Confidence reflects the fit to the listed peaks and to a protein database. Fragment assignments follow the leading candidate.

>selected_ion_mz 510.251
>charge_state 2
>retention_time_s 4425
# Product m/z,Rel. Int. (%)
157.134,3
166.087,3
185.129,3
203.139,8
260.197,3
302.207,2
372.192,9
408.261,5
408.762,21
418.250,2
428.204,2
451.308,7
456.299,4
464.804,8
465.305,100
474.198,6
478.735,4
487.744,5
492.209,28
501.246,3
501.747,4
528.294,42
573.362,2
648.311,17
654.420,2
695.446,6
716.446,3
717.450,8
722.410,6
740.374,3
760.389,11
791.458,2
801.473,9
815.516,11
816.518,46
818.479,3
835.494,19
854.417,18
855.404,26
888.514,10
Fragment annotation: 166.09 y1; 492.21 y4; 648.31 y5; 372.19 b3; 528.29 b4; 740.37 b6; 854.42 b7; 474.20 y4-H2O; 501.25 p-H2O++; 501.75 p-H2O++ iso1
Proposed sequence: [Gln->pyro-Glu]-QIFRPDNF
Estimated confidence: 0.50
Other candidates: [Gln->pyro-Glu]-QLFRPDNF (0.50)
The I/L forms fit the peaks equally well.
Measured neutral mass: 1018.487 Da
Likely interfering peptide: ALLDKLYAL, 2+, precursor 510.31. Ions: 185.13 b2; 203.14 y2; 654.42 b6; 722.41 y6; 835.49 y7; 888.51 b8

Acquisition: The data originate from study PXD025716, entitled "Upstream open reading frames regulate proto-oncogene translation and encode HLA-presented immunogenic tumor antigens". The specimen is from Homo sapiens. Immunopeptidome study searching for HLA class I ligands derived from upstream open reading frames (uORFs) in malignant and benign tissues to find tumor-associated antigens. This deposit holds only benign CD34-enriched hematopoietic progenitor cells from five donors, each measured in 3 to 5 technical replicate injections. Sample details: material: CD34-enriched hematopoietic progenitor cells from mobilized blood; clinical group: benign (no hematological malignancy); extract: HLA class I peptides (W6/32 immunoaffinity); method: nano-LC-MS/MS, Orbitrap Fusion Lumos, CID, positive. Enzyme: none (no digestion step). The peptide ions were fragmented by CID.